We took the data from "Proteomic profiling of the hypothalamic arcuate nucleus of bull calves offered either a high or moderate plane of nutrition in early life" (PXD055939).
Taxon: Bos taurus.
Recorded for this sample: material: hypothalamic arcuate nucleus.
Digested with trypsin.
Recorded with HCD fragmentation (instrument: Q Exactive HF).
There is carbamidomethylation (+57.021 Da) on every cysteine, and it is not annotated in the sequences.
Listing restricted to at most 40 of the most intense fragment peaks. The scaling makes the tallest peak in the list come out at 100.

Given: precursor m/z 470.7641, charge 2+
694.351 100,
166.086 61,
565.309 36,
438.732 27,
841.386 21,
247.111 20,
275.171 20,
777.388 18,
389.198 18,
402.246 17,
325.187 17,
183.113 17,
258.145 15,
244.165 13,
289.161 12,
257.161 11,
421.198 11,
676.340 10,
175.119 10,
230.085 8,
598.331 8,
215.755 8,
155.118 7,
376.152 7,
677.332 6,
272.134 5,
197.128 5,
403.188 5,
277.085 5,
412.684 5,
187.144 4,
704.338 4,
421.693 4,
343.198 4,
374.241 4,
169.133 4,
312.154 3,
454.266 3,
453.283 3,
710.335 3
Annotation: y1 = 175.119, a2 = 187.144, b2-H2O = 197.128, b3-H2O = 325.187, b3 = 343.198, y6 = 598.331
Match: TLQPPAASR, probability 0.90
Modified residues: none; Elemental formula: C40H69N13O13; Monoisotopic mass: 939.5138 Da; Error: -0.1 ppm; Matched intensity: 9%; Cleavages seen: 2 of 8; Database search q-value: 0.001; Protein: VGF nerve growth factor inducible (VGF, F2Z4E0); Residues whose order the peaks leave open: T1-Q3, P4-S8
Further peaks fit a co-eluting peptide: VM[+15.9949]EYINR [z=2] - b2 = 247.111, y2 = 289.161, b3 = 376.152, y3 = 402.246, y4 = 565.309, y5 = 694.351, y6 = 841.386